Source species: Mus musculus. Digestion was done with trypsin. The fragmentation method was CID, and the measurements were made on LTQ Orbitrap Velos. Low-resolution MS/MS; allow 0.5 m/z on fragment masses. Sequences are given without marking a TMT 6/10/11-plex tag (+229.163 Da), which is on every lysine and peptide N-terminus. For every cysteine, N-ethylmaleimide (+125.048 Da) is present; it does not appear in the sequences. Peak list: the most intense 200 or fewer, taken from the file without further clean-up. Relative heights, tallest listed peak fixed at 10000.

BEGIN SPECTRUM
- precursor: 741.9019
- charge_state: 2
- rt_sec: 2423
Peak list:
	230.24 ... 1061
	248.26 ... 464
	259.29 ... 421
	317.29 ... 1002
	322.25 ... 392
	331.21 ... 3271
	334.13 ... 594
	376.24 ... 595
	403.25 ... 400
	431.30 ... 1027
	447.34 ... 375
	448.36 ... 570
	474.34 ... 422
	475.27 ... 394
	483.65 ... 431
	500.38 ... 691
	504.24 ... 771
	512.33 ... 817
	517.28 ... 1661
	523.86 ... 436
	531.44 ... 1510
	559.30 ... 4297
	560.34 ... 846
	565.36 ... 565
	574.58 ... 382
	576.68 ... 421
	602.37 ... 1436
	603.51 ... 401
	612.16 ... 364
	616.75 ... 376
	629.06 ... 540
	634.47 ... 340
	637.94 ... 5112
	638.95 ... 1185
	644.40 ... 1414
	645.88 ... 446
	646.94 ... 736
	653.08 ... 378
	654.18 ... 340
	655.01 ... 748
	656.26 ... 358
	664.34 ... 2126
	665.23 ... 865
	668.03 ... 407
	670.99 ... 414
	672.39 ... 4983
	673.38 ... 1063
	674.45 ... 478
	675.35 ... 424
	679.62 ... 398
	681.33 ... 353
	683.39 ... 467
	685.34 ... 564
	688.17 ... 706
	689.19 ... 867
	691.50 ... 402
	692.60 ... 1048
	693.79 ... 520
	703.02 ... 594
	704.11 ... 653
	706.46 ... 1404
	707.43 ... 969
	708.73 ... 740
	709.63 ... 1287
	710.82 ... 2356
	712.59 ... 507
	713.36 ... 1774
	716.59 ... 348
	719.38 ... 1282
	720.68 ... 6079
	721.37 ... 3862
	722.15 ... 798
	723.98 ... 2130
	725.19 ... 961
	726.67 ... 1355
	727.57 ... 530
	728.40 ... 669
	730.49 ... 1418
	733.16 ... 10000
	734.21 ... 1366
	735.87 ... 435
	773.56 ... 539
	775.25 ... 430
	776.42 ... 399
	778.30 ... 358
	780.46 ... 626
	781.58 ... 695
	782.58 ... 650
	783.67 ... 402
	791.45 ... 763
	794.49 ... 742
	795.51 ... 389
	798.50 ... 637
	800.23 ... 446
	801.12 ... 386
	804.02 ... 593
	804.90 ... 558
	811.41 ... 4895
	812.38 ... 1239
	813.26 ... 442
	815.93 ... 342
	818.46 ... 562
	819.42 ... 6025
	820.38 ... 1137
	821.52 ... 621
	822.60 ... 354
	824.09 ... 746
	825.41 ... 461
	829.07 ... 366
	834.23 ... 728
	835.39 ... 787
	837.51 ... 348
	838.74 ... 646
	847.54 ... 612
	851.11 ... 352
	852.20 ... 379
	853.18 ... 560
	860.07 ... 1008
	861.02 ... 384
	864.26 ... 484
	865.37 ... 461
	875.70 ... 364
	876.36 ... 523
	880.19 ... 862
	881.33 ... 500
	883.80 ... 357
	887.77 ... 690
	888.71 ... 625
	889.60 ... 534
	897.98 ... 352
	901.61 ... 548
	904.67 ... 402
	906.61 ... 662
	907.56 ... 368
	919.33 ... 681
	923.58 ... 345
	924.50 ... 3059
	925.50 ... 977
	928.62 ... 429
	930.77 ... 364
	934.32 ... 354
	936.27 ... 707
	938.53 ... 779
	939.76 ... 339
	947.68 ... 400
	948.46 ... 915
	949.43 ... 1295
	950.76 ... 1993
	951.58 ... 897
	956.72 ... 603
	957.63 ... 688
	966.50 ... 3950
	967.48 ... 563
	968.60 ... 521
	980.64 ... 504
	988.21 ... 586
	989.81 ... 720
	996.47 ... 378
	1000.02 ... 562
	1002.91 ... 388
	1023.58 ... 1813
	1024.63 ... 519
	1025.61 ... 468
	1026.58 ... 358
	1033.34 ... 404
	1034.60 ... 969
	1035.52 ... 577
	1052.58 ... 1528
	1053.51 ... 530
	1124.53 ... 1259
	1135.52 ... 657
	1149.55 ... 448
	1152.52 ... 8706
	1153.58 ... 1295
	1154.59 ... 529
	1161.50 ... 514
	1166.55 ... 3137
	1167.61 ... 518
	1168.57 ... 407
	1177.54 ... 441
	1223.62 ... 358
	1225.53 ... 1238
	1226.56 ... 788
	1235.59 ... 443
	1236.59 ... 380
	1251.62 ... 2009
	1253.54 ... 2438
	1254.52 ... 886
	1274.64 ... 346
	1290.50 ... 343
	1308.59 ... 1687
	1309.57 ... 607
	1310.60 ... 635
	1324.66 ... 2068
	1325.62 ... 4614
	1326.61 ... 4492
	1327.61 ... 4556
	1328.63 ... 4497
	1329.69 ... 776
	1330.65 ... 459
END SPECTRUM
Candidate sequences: {"SNQIFFGEVGR": "firm"}
Modified residues: only the fixed ones
Theoretical neutral mass: 1481.7830 Da
Bond coverage: 10 of 10
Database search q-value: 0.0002
Neutral mass: 1481.789 Da
Annotated peaks: y3 at 331.21 | y5 at 517.28 | y6 at 664.34 | y7 at 811.41 | y8 at 924.50 | y9 at 1052.58 | y10 at 1166.55 | b1 at 317.29 | b2 at 431.30 | b3 at 559.30 | b4 at 672.39 | b5 at 819.42 | b6 at 966.50 | b7 at 1023.58 | b8 at 1152.52 | b9 at 1251.62 | b10 at 1308.59 | y10-NH3 at 1149.55 | b6-H2O at 948.46 | b6-NH3 at 949.43 | b8-NH3 at 1135.52 | a2 at 403.25 | a3 at 531.44 | a4 at 644.40 | prec-H2O(2+) at 733.16 | b3+i at 560.34 | y6+i at 665.23 | b4+i at 673.38 | y7+i at 812.38 | b5+i at 820.38 | y8+i at 925.50 | b6+i at 967.48 | b7+i at 1024.63 | y9+i at 1053.51 | b8+i at 1153.58 | y10+i at 1167.61 | b10+i at 1309.57